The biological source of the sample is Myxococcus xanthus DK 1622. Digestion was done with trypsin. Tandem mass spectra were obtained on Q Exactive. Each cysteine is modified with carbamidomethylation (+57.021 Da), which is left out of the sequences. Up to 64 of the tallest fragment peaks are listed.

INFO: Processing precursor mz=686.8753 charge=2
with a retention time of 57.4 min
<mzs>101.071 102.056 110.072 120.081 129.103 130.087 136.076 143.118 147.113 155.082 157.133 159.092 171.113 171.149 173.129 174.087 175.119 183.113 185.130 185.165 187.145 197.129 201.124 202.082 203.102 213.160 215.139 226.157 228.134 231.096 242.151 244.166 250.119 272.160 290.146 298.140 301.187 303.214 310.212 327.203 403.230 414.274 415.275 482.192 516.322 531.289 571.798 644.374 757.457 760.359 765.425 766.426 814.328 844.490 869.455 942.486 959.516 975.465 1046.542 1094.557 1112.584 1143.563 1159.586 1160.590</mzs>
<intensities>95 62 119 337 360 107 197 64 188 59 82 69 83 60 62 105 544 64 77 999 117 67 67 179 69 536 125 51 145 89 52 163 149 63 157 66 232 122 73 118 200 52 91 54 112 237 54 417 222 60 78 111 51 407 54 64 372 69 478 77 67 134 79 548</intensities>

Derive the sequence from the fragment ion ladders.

Given a precursor m/z of 686.8753 and a charge of 2+, the neutral mass equals 1371.736 Da.

The y ladder begins at 19.018 (water plus a proton) and is read from the C-terminus:
y1 175.119: +156.101 = R
y2 290.146: +115.027 = D
y3 403.230: +113.084 = L/I
y4 531.289: +128.059 = Q
y5 644.374: +113.085 = L/I
y6 757.457: +113.083 = L/I
y7 844.490: +87.033 = S
y8 959.516: +115.026 = D
y9 1046.542: +87.026 = S
y10 1160.590: +114.048 = N
MH+ - last y ion: 212.15 = possibly L/I + V (order not shown)

b series read N-terminus first; origin at a proton (1.007):
b2 213.160: +212.153 = possibly L/I + V (order not shown)
b3 327.203: +114.043 = N

So far the sequence reads [212.153 Da]NSDSLLQLDR, with masses in place of the unread parts. L stands for leucine or isoleucine, which have the same mass.

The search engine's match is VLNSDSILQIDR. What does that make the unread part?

212.153 Da is VL, whose residues add up to 212.152.
The whole peptide comes to 1371.736 Da, against 1371.736 measured.

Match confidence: 99%
Ion assignments: y1 175.119; y2 290.146; y3 403.230; y4 531.289; y5 644.374; y6 757.457; y7 844.490; y8 959.516; y9 1046.542; y10 1160.590; b2 213.160; b3 327.203; y8-NH3 942.486; y10-NH3 1143.563; y10-H2O(2+) 571.798; a2 185.165; internal SI-CO 173.129; internal NS-CO 174.087; internal SI-H2O 183.113; internal SI 201.124; internal NS 202.082; internal LN 228.134; internal LQ 242.151; immonium Q 101.071